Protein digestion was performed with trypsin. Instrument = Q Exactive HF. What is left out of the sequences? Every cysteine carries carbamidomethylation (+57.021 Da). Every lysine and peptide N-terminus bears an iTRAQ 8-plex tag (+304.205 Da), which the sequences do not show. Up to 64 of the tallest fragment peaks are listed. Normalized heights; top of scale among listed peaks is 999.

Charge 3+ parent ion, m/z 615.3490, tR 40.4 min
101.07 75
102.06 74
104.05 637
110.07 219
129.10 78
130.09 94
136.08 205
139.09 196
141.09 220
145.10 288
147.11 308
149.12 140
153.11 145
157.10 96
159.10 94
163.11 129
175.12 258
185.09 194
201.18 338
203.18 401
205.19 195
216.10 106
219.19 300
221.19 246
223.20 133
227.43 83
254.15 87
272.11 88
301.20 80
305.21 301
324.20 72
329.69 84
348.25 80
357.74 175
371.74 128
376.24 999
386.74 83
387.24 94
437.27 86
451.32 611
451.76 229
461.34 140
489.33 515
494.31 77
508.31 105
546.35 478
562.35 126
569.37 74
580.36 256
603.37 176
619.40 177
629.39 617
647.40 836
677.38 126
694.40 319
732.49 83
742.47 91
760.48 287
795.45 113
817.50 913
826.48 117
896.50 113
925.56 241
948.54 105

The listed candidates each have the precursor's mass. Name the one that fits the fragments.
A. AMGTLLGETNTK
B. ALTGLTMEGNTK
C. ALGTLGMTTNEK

The peptide is ALGTLGMTTNEK (C). The number of matched b and y ions is 4 for A, 5 for B and 12 for C.

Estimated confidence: very strong
Assigned peaks: b1 at 376.24, b6 at 817.50, b4 at 647.40, Imm-M at 104.05, b4-H2O at 629.39, y1 at 451.32, b2 at 489.33, b3 at 546.35, y3 at 694.40, cleaved tag at 305.21, b5 at 760.48, y2 at 580.36, a4 at 619.40, a2 at 461.34, y2-H2O at 562.35, y3-NH3 at 677.38, y4 at 795.45, y5 at 896.50, b7 at 948.54, b5-H2O at 742.47, a5 at 732.49, a1 at 348.25, Imm-E at 102.06